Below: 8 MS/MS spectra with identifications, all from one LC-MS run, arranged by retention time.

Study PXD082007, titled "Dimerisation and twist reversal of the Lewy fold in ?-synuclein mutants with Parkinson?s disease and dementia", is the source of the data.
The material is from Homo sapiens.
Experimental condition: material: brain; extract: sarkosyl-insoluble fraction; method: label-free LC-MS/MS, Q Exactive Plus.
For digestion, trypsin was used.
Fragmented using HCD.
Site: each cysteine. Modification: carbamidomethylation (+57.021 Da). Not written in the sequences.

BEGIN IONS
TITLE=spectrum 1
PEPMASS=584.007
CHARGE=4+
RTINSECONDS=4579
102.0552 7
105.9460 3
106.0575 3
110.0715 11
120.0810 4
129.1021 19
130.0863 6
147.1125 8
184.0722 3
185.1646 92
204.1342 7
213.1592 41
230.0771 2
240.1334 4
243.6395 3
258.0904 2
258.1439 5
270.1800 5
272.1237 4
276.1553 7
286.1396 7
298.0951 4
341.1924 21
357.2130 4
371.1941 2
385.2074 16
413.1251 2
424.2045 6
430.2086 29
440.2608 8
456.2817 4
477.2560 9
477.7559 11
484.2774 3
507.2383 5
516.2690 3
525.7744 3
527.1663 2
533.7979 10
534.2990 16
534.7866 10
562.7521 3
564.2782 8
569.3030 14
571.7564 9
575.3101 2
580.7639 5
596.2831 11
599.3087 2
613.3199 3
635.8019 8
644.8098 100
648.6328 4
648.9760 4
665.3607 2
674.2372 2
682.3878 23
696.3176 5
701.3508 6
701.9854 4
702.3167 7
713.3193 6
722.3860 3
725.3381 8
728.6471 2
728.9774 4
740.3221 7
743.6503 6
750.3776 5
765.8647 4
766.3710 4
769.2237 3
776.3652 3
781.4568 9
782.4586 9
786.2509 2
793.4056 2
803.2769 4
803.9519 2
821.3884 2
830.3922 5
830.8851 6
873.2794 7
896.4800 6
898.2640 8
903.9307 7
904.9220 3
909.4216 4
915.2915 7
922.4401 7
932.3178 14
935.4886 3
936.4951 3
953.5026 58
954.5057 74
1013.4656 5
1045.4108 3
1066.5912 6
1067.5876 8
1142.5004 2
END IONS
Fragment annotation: 147.1125 -> y1 +K; 276.1553 -> y2 +E; 564.2782 -> y4 +CK; 776.3652 -> y6 +PD; 516.2690 -> y8++ +VR; 596.2831 -> y9++ +C; 644.8098 -> y10++ +P; 430.2086 -> y10+++; 701.3508 -> y11++ +L; 765.8647 -> y12++ +E; 830.3922 -> y13++ +E; 903.9307 -> y14++ +F; 701.9854 -> y16+++ +CH; 740.3221 -> y17+++ +D; 230.0771 -> b2 +ND; 527.1663 -> b4 +CH; 674.2372 -> b5 +F; 803.2769 -> b6 +E; 932.3178 -> b7 +E; 1045.4108 -> b8 +L; 129.1021 -> y1-H2O; 130.0863 -> y1-NH3; 258.1439 -> y2-H2O; 635.8019 -> y10-H2O++; 821.3884 -> y13-H2O++; 786.2509 -> b6-NH3; 915.2915 -> b7-NH3; 413.1251 -> int. DCH; 725.3381 -> int. PCVRPD; 102.0552 -> imm. E; 110.0715 -> imm. H; 120.0810 -> imm. F; 702.3167 -> y16+++ M+1; 766.3710 -> y12++ M+1
Candidate peptides: {"NDCHFEELPCVRPDCKEK": "99%"}
Likely also present: VLGDVIEVHGK [z=2] - 204.1342 -> y2; 213.1592 -> b2; 270.1800 -> b3; 341.1924 -> y3; 385.2074 -> b4; 440.2608 -> y4; 484.2774 -> b5; 569.3030 -> y5; 682.3878 -> y6; 781.4568 -> y7; 896.4800 -> y8; 953.5026 -> y9; 1066.5912 -> y10

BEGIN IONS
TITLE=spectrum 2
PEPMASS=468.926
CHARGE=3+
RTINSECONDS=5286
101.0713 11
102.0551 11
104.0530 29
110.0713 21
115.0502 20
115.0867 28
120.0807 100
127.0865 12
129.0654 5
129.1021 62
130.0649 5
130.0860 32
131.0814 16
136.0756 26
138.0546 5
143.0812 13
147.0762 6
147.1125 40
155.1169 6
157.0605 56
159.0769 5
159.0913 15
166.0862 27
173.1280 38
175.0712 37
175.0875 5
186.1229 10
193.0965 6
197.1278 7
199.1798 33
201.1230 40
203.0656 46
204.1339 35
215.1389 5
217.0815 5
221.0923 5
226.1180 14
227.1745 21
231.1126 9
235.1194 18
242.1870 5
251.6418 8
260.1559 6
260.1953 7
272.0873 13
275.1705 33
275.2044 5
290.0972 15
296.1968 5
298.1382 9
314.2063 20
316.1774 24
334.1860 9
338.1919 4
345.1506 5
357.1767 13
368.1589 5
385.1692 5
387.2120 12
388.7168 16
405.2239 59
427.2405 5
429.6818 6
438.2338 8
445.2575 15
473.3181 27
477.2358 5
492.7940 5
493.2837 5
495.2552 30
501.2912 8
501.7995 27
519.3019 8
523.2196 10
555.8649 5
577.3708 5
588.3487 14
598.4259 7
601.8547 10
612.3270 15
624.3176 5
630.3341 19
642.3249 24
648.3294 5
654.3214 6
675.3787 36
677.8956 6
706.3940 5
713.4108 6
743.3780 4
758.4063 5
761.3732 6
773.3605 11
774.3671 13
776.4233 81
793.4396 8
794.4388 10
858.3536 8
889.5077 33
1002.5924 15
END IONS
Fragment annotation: 147.1125 -> y1 +K; 260.1953 -> y2 +I; 473.3181 -> y4 +GR; 588.3487 -> y5 +D; 675.3787 -> y6 +S; 338.1919 -> y6++; 776.4233 -> y7 +T; 388.7168 -> y7++; 889.5077 -> y8 +L; 445.2575 -> y8++; 1002.5924 -> y9 +L; 501.7995 -> y9++; 601.8547 -> y11++ +SI; 203.0656 -> b2 +SD; 290.0972 -> b3 +S; 129.1021 -> y1-H2O; 130.0860 -> y1-NH3; 242.1870 -> y2-H2O; 758.4063 -> y7-H2O; 492.7940 -> y9-H2O++; 493.2837 -> y9-NH3++; 272.0873 -> b3-H2O; 385.1692 -> b4-H2O; 175.0712 -> a2; 296.1968 -> int. SIL-H2O; 314.2063 -> int. SIL
Candidate peptides: {"SDSILLTSDGRIK": "99%"}

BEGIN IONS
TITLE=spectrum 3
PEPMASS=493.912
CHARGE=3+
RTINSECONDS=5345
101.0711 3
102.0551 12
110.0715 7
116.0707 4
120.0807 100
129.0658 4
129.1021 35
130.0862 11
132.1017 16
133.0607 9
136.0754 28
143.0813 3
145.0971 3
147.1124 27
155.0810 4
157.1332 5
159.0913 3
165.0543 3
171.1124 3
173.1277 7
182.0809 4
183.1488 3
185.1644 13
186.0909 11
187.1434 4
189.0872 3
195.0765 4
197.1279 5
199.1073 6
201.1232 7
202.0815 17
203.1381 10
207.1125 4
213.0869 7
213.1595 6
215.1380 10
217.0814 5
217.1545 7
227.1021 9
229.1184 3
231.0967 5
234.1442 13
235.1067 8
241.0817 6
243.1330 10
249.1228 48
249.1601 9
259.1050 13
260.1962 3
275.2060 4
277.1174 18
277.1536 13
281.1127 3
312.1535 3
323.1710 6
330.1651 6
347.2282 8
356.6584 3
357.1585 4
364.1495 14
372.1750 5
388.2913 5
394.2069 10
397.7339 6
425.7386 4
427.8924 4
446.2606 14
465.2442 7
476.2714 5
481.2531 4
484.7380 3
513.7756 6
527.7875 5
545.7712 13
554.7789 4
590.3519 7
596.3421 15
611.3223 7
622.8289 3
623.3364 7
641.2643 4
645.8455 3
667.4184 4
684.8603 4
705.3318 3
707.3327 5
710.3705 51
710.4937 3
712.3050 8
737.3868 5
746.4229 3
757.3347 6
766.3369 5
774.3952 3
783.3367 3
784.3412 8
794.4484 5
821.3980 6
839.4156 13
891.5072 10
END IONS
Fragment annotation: 147.1124 -> y1 +K; 275.2060 -> y2 +K; 388.2913 -> y3 +I; 590.3519 -> y5 +SD; 737.3868 -> y6 +M(+15.99); 425.7386 -> y7++ +L; 554.7789 -> y9++ +EE; 611.3223 -> y10++ +L; 372.1750 -> b3 +EEL; 129.1021 -> y1-H2O; 130.0862 -> y1-NH3; 481.2531 -> y8-H2O++; 545.7712 -> y9-H2O++; 241.0817 -> b2-H2O; 102.0551 -> a1; 231.0967 -> a2
Candidate peptides: {"EELEELM(+15.99)SDIKK": "90%"}

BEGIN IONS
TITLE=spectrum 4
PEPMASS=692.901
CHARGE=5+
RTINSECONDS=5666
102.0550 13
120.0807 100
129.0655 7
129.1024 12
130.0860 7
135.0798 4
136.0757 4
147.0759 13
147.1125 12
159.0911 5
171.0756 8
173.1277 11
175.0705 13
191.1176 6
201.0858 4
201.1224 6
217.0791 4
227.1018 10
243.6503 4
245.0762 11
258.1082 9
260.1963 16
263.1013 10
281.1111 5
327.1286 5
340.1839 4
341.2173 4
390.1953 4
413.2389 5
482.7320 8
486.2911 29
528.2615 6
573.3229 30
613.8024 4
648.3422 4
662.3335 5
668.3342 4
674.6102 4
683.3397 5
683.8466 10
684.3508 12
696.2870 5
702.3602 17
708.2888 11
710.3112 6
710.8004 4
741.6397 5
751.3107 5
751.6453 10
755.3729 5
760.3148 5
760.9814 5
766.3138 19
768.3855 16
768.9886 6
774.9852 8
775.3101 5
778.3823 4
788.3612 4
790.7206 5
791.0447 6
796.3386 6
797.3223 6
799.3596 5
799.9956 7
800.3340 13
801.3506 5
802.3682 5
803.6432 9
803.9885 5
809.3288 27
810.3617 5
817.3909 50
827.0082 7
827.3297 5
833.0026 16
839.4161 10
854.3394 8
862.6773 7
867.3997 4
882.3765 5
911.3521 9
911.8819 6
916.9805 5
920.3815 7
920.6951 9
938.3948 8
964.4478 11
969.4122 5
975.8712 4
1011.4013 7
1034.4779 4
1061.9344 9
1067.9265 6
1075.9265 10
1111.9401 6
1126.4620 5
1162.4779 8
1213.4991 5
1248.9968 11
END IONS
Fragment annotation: 147.1125 -> y1 +K; 260.1963 -> y2 +L; 486.2911 -> y4 +PE; 243.6503 -> y4++; 573.3229 -> y5 +S; 702.3602 -> y6 +E; 817.3909 -> y7 +D; 964.4478 -> y8 +F; 482.7320 -> y8++; 175.0705 -> b2 +SS; 969.4122 -> b17++; 766.3138 -> b20+++ +EDD; 1213.4991 -> b21++ +E; 809.3288 -> b21+++; 1248.9968 -> b22++ +A; 833.0026 -> b22+++; 920.3815 -> b24+++ +FD; 129.1024 -> y1-H2O; 130.0860 -> y1-NH3; 684.3508 -> y6-H2O; 1162.4779 -> y19-H2O++; 258.1082 -> b3-H2O; 147.0759 -> a2; 129.0655 -> int. AG; 173.1277 -> int. SI-CO; 201.0858 -> int. EA; 201.1224 -> int. SI; 217.0791 -> int. ES; 227.1018 -> int. PE; 245.0762 -> int. DE; 263.1013 -> int. FD; 340.1839 -> int. PEL; 102.0550 -> imm. E; 120.0807 -> imm. F; 159.0911 -> imm. W
Candidate peptides: {"SSTSIDEDAGRRHSWHDEDDEAFDESPELK": "90%"}

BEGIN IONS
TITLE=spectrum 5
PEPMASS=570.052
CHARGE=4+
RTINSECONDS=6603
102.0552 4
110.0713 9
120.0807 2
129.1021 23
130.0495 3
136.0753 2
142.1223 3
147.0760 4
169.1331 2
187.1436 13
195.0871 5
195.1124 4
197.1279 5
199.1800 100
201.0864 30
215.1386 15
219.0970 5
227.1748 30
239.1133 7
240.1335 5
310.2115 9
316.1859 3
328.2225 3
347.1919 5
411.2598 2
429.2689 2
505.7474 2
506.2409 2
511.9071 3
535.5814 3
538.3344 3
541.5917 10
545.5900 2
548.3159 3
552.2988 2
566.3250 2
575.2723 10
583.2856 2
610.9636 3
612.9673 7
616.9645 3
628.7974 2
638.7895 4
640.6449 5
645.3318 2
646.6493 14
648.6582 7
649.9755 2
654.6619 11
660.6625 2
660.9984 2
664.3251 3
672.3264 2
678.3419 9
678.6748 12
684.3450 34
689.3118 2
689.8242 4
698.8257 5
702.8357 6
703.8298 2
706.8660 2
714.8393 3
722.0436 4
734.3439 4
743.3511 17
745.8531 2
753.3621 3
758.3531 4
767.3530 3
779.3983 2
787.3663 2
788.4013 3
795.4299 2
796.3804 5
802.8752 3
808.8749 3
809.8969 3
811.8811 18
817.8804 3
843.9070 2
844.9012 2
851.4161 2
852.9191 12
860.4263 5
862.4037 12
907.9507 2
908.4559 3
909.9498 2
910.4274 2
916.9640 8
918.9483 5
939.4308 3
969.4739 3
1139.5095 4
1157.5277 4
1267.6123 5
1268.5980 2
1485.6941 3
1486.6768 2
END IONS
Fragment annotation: 219.0970 -> y2 +EA; 347.1919 -> y3 +K; 1157.5277 -> y9; 628.7974 -> y10++ +V; 714.8393 -> y12++ +TA; 1485.6941 -> y13 +G; 743.3511 -> y13++; 811.8811 -> y14++ +H; 541.5917 -> y14+++; 862.4037 -> y15++ +T; 575.2723 -> y15+++; 918.9483 -> y16++ +L; 612.9673 -> y16+++; 969.4739 -> y17++ +T; 646.6493 -> y17+++; 684.3450 -> y18+++ +L; 722.0436 -> y19+++ +I; 227.1748 -> b2 +LI; 201.0864 -> y2-H2O; 1139.5095 -> y9-H2O; 734.3439 -> y13-H2O++; 802.8752 -> y14-H2O++; 909.9498 -> y16-H2O++; 910.4274 -> y16-NH3++; 199.1800 -> a2; 187.1436 -> int. LT-CO; 195.0871 -> int. HG; 197.1279 -> int. LT-H2O; 215.1386 -> int. LT; 239.1133 -> int. TH; 310.2115 -> int. ILT-H2O; 316.1859 -> int. TLT; 328.2225 -> int. ILT; 429.2689 -> int. LTLT; 102.0552 -> imm. E; 110.0713 -> imm. H; 136.0753 -> imm. Y
Candidate peptides: {"LILTLTHGTAVCTRTYEKEA": "99%"}

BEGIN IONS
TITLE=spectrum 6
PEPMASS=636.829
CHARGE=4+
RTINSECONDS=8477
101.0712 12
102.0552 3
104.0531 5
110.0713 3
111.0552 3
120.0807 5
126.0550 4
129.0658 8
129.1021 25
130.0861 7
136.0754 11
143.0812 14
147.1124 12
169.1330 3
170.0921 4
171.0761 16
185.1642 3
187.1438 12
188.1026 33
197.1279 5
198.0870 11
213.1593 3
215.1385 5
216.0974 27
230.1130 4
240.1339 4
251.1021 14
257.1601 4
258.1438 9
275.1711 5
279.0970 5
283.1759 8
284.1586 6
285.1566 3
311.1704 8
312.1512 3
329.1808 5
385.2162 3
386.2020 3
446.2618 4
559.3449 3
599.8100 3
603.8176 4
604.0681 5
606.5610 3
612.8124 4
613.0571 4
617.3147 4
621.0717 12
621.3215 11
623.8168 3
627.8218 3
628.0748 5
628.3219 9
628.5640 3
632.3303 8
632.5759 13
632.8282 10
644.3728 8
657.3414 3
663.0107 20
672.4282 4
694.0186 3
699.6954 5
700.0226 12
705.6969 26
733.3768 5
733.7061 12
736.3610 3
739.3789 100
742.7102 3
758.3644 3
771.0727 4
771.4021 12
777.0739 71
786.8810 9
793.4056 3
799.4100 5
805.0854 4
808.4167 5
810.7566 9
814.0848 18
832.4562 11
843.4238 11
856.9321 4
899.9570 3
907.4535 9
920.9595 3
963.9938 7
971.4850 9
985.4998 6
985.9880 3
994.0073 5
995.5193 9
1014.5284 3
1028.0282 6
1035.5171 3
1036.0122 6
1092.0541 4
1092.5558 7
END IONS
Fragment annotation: 147.1124 -> y1 +K; 275.1711 -> y2 +Q; 644.3728 -> y5 +IQQ; 994.0073 -> y16++; 663.0107 -> y16+++; 705.6969 -> y17+++ +Q; 739.3789 -> y18+++ +T; 777.0739 -> y19+++ +L; 810.7566 -> y20+++ +T; 216.0974 -> b2 +NT; 329.1808 -> b3 +L; 129.1021 -> y1-H2O; 130.0861 -> y1-NH3; 257.1601 -> y2-H2O; 258.1438 -> y2-NH3; 385.2162 -> y3-H2O; 386.2020 -> y3-NH3; 985.4998 -> y16-NH3++; 198.0870 -> b2-H2O; 311.1704 -> b3-H2O; 312.1512 -> b3-NH3; 627.8218 -> b11-H2O++; 628.3219 -> b11-NH3++; 188.1026 -> a2; 632.3303 -> p-H2O++++; 632.5759 -> p-NH3++++; 187.1438 -> int. TL-CO; 197.1279 -> int. TL-H2O; 215.1385 -> int. TL; 230.1130 -> int. TQ; 101.0712 -> imm. Q; 102.0552 -> imm. E; 632.8282 -> p-NH3++++ M+1
Candidate peptides: {"NTLTQTTENLRRVEEDIQQQK": "90%"}

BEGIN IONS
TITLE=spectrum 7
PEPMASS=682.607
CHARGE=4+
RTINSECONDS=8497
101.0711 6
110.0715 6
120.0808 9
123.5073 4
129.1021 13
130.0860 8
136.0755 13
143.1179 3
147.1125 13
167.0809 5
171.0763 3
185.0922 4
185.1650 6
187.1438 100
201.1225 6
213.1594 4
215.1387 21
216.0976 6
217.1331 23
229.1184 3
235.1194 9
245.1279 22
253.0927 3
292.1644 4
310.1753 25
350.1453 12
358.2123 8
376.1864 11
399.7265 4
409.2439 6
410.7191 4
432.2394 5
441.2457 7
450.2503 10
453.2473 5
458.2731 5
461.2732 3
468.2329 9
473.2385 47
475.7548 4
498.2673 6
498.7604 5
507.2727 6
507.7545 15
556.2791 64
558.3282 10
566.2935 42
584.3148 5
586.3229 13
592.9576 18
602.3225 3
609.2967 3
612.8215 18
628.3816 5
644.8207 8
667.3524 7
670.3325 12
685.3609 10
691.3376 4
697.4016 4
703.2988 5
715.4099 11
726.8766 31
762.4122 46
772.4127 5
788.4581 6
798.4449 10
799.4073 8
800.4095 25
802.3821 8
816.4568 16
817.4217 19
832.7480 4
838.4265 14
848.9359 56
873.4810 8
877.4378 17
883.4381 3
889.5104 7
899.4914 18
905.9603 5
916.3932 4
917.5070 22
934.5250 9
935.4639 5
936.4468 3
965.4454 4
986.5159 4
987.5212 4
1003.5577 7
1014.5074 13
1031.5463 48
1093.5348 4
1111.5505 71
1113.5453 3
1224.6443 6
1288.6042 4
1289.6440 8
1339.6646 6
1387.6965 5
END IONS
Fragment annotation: 147.1125 -> y1 +K; 310.1753 -> y2 +Y; 409.2439 -> y3 +V; 762.4122 -> y7; 877.4378 -> y8 +D; 1014.5074 -> y9 +H; 507.7545 -> y9++; 1111.5505 -> y10 +P; 556.2791 -> y10++; 1224.6443 -> y11 +I; 612.8215 -> y11++; 1339.6646 -> y12 +D; 670.3325 -> y12++; 726.8766 -> y13++ +L; 800.4095 -> y14++ +F; 848.9359 -> y15++ +P; 566.2935 -> y15+++; 905.9603 -> y16++ +N; 838.4265 -> y23+++; 215.1387 -> b2 +TI; 458.2731 -> b4 +SR; 628.3816 -> b6 +IG; 715.4099 -> b7 +S; 358.2123 -> b7++; 816.4568 -> b8 +T; 917.5070 -> b9 +T; 1031.5463 -> b10 +N; 129.1021 -> y1-H2O; 130.0860 -> y1-NH3; 292.1644 -> y2-H2O; 1093.5348 -> y10-H2O; 441.2457 -> b4-NH3; 697.4016 -> b7-H2O; 798.4449 -> b8-H2O; 399.7265 -> b8-H2O++; 899.4914 -> b9-H2O; 450.2503 -> b9-H2O++; 507.2727 -> b10-H2O++; 187.1438 -> a2; 788.4581 -> a8; 889.5104 -> a9; 1003.5577 -> a10; 201.1225 -> int. IS; 216.0976 -> int. TN; 217.1331 -> int. PF-CO; 229.1184 -> int. LD; 235.1194 -> int. PH; 245.1279 -> int. PF; 253.0927 -> int. HD; 350.1453 -> int. PHD; 376.1864 -> int. FLD; 453.2473 -> int. PNAAV; 473.2385 -> int. PFLD; 586.3229 -> int. PFLDI; 110.0715 -> imm. H; 120.0808 -> imm. F; 136.0755 -> imm. Y
Candidate peptides: {"TISRIGSTTNPFLDIPHDPNAAVYK": "99%"}

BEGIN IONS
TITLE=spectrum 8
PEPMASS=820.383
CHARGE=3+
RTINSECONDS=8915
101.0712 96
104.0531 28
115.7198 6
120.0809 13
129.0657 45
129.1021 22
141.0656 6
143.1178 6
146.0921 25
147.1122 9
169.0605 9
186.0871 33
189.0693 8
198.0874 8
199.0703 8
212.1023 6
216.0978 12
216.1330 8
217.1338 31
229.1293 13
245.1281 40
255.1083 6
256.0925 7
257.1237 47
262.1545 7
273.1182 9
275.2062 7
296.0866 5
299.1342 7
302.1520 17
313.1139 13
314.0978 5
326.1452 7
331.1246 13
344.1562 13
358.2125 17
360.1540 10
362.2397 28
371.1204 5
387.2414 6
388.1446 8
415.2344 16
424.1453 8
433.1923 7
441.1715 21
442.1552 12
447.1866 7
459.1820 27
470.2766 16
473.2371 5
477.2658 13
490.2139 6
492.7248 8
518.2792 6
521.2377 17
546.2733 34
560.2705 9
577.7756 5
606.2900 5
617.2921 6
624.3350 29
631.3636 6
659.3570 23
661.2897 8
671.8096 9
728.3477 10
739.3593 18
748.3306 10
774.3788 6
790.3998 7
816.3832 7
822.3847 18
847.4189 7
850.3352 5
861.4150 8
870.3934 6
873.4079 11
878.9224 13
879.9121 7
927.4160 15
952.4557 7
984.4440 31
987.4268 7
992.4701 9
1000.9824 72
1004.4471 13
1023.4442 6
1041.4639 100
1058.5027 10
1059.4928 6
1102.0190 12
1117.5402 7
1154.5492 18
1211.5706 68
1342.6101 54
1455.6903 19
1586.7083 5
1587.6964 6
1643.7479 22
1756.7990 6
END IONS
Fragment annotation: 147.1122 -> y1 +K; 275.2062 -> y2 +K; 362.2397 -> y3 +S; 477.2658 -> y4 +D; 624.3350 -> y5 +F; 739.3593 -> y6 +D; 870.3934 -> y7 +M; 927.4160 -> y8 +G; 984.4440 -> y9 +G; 492.7248 -> y9++; 1041.4639 -> y10 +G; 521.2377 -> y10++; 1154.5492 -> y11 +L; 577.7756 -> y11++; 1211.5706 -> y12 +G; 606.2900 -> y12++; 1342.6101 -> y13 +M; 671.8096 -> y13++; 1455.6903 -> y14 +I; 728.3477 -> y14++; 1643.7479 -> y16 +GM; 822.3847 -> y16++; 878.9224 -> y17++ +L; 952.4557 -> y18++ +F; 1000.9824 -> y19++ +P; 1058.5027 -> y20++ +D; 1102.0190 -> y21++ +S; 129.0657 -> b2 +AG; 257.1237 -> b3 +Q; 344.1562 -> b4 +S; 459.1820 -> b5 +D; 816.3832 -> b8 +PFL; 873.4079 -> b9 +G; 1004.4471 -> b10 +M; 1117.5402 -> b11 +I; 129.1021 -> y1-H2O; 1023.4442 -> y10-H2O; 992.4701 -> y19-NH3++; 326.1452 -> b4-H2O; 441.1715 -> b5-H2O; 442.1552 -> b5-NH3; 987.4268 -> b10-NH3; 101.0712 -> a2; 229.1293 -> a3; 186.0871 -> int. GQ; 189.0693 -> int. GM; 198.0874 -> int. QS-H2O; 216.0978 -> int. QS; 216.1330 -> int. SK; 217.1338 -> int. PF-CO; 245.1281 -> int. PF; 255.1083 -> int. GQS-H2O; 273.1182 -> int. GQS; 302.1520 -> int. LGM; 313.1139 -> int. QSD-H2O; 331.1246 -> int. QSD; 358.2125 -> int. PFL; 360.1540 -> int. DPF; 388.1446 -> int. GQSD; 415.2344 -> int. PFLG; 433.1923 -> int. GMIM; 447.1866 -> int. SDPF; 473.2371 -> int. DPFL; 546.2733 -> int. PFLGM; 659.3570 -> int. PFLGMI; 104.0531 -> imm. M; 120.0809 -> imm. F
Candidate peptides: {"AGQSDPFLGMIMGLGGGMDFDSKK": "99%"}